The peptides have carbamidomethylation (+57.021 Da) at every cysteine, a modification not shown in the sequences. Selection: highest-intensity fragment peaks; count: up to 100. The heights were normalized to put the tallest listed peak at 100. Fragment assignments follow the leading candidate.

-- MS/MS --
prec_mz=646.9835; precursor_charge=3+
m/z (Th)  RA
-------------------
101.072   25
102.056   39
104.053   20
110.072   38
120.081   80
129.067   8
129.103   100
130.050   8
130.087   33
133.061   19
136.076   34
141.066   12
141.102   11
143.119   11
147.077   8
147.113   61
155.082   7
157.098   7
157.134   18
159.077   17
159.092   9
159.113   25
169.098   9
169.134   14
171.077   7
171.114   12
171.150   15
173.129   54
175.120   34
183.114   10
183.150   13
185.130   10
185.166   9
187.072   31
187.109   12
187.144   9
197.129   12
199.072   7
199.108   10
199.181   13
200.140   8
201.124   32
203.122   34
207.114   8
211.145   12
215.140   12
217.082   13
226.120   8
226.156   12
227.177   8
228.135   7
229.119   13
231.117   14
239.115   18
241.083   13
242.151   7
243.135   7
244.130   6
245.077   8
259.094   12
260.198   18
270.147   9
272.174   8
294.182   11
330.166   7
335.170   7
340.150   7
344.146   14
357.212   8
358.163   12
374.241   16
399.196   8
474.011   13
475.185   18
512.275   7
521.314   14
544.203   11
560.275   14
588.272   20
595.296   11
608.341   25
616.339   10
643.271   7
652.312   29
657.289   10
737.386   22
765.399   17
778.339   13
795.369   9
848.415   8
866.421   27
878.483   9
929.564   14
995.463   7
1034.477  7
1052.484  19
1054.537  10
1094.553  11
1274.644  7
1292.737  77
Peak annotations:
y1 +K: 147.11
y2 +L: 260.20
y3 +N: 374.24
y4 +F: 521.31
y5 +S: 608.34
y6 +E: 737.39
y7 +E: 866.42
y8 +E: 995.46
y9 +G: 1052.48
b2 +MV: 231.12
b4 +ED: 475.19
b5 +L: 588.27
y1-H2O: 129.10
y1-NH3: 130.09
y3-NH3: 357.21
y7-H2O: 848.42
y9-H2O: 1034.48
a2: 203.12
a5: 560.28
internal-SVG-H2O: 226.12
internal-SVG: 244.13
internal-EDL-H2O: 340.15
internal-VED: 344.15
internal-EDL: 358.16
immonium E: 102.06
immonium M: 104.05
immonium F: 120.08
Plausible peptides:
* MVEDLISVGEEESFNLK | firm
Elemental formula: C84H135N19O31S; Precursor error: -0.3 ppm; Explained intensity: 38%; Source protein: HEAT repeat-containing protein 1 (HEATR1, Q9H583); Location: 683-699; Species: Homo sapiens; Precursor neutral mass: 1937.929 Da

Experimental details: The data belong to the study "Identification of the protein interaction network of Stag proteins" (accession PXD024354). The biological material was derived from Homo sapiens. Conditions of this sample: strain: HCT116 RAD21-mAID-mClover OsTIR1; material: chromatin-bound protein immunoprecipitate. The digest was prepared with trypsin. Instrument for these spectra: Q Exactive. Note that fragments of known charge are reported as if singly charged.